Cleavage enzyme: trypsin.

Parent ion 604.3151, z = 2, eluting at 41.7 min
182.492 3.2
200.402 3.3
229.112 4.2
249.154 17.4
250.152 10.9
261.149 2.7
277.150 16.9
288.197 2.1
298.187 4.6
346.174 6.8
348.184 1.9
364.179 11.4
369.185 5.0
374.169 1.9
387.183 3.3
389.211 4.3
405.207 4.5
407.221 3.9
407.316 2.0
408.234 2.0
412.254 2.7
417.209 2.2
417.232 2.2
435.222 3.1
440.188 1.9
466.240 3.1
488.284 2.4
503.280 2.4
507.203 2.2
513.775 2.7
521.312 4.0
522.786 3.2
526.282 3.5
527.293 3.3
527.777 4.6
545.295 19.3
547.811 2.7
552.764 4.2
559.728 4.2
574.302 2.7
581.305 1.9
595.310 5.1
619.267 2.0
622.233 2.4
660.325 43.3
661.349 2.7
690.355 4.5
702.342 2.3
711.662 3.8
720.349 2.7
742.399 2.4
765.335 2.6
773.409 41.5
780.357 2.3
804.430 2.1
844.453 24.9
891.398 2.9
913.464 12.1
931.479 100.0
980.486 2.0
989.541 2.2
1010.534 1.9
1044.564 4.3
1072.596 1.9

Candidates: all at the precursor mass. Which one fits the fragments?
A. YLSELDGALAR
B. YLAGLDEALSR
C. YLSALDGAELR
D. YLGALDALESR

C: YLSALDGAELR. b and y ions with a match: 6 for A, 7 for B, 12 for C and 7 for D.

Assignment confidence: 99%
Labelled peaks: a_2+ (249.15) | b_2+ (277.15) | y_2+ (288.20) | b_3-H2O+ (346.17) | b_3+ (364.18) | int SALD (387.18) | b_4-H2O+ (417.21) | b_4+ (435.22) | y_9++ (466.24) | y_4+ (488.28) | y_10-H2O++ (513.78) | y_10++ (522.79) | y_5-H2O+ (527.29) | y_5+ (545.30) | precursor-H2O++ (595.31) | y_6+ (660.33) | b_7-H2O+ (702.34) | b_7+ (720.35) | y_7+ (773.41) | y_8+ (844.45) | y_9-H2O+ (913.46) | y_9+ (931.48) | y_10+ (1044.56)